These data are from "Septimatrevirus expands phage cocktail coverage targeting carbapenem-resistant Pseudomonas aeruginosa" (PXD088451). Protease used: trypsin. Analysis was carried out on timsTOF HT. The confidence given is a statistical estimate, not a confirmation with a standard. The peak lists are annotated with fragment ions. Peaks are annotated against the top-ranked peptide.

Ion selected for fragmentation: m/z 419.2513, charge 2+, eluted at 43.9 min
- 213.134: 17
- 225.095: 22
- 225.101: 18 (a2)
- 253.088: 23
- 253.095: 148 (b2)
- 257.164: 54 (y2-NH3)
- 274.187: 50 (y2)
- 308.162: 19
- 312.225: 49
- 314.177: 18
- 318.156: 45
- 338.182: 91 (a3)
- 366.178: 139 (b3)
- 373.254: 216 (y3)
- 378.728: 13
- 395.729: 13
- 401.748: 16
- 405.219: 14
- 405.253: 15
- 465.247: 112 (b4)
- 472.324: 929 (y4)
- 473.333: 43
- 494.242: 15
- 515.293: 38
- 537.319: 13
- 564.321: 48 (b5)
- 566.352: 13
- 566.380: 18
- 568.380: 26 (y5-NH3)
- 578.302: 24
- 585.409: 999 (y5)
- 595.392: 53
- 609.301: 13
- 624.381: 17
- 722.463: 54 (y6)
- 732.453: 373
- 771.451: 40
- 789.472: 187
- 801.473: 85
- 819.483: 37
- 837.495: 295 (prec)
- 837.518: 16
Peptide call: (fo)-SHLVVVR
P(correct): 55%
Also possible: S(fo)HLVVVR (confidence 30%)
Positional isomers that this scan does not fully resolve.
From protein: Uncharacterized protein (A0A6M4B9T0)
Protein positions: 254-260